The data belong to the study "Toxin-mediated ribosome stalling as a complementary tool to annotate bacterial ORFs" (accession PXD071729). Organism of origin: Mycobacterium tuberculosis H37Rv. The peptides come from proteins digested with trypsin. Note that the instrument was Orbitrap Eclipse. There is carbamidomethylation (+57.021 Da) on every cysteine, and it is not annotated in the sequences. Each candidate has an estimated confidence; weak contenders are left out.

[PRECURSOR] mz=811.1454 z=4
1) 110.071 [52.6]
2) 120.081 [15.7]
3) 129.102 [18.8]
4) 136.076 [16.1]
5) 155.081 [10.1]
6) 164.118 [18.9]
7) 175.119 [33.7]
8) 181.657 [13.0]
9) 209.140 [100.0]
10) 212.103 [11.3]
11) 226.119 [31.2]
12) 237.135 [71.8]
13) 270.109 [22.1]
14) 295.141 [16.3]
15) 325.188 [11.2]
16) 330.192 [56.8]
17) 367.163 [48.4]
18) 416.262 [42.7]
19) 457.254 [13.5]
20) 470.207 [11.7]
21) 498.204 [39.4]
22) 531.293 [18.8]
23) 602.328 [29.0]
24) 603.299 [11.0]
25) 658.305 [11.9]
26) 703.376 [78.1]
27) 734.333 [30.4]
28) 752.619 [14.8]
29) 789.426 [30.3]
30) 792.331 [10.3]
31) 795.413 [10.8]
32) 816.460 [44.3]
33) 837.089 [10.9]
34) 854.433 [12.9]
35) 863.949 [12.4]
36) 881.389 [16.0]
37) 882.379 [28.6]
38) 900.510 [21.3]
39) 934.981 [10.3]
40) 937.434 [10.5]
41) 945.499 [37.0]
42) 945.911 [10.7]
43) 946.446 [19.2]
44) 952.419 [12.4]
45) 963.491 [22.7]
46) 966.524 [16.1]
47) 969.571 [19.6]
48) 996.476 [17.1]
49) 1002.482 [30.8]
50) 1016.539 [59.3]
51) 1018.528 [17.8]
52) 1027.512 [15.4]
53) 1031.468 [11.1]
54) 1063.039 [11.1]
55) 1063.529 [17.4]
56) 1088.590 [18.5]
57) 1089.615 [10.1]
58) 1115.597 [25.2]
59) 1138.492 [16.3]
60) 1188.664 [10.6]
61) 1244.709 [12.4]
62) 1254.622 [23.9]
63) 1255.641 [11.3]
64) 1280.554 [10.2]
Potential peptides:
#1 HVPPGDMPGGTAAADAAHTEDKVAELTADLQR, probability 0.90
Chemical formula: C136H217N41O49S; Calculated mass: 3240.5470 Da; Precursor mass error: +1.7 ppm; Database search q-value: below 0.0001; Protein's organism: Mycobacterium tuberculosis; Neutral mass: 3240.552 Da
Interpreted peaks:
y1	175.119
y3	416.262
y4	531.293
y5	602.328
y6	703.376
y7	816.460
y8	945.499
y9	1016.539
y10	1115.597
y19++	1027.512
y20++	1063.039
y25++	1254.622
y30+++	1002.482
b2	237.135
b7	734.333
y15-H2O++	854.433
a2	209.140
internal PG	155.081
internal PGG	212.103
internal PGD	270.109
internal PPGD	367.163
internal PPGDM	498.204
imm(H)	110.071